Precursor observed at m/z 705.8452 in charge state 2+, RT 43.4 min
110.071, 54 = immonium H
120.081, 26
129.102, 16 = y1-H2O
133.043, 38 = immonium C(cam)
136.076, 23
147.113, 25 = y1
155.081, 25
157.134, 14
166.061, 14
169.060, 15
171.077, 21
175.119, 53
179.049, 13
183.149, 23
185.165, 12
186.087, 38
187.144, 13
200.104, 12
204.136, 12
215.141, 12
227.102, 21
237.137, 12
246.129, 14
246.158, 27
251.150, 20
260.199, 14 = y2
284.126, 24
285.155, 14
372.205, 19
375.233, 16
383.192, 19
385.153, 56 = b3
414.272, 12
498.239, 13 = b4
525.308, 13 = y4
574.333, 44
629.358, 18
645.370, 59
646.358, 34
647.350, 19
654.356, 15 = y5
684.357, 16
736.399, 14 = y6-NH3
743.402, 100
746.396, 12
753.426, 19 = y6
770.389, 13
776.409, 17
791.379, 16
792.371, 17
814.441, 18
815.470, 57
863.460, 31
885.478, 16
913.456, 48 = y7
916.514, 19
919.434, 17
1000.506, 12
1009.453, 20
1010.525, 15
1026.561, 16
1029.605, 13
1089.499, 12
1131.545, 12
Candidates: {"[Gln->pyro-Glu]-QLC[Carbamidomethyl]LC[Carbamidomethyl]VEQHLK": 0.99}
Modifications: cyclisation to pyroglutamate on the N-terminus, carbamidomethylation on C3 and carbamidomethylation on C5 | Elemental formula: C60H99N17O18S2 | Calculated monoisotopic mass: 1409.6795 Da | Error: -2.6 ppm | Share of listed intensity explained: 22% | Bond coverage: 7 of 10

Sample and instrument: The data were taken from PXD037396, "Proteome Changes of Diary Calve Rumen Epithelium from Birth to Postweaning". The sample analysed here came from Bos taurus. The study follows how the rumen epithelium of dairy calves changes in protein make-up from birth to after weaning. Male Holstein calves were sampled at day 0, 30, 60 and 90 of age, five per age. Their rumen epithelium was profiled by label-free shotgun proteomics. Conditions of this sample: strain: Holstein; material: rumen epithelium. Protein cleavage by trypsin. Data were collected with HCD fragmentation on Q Exactive HF.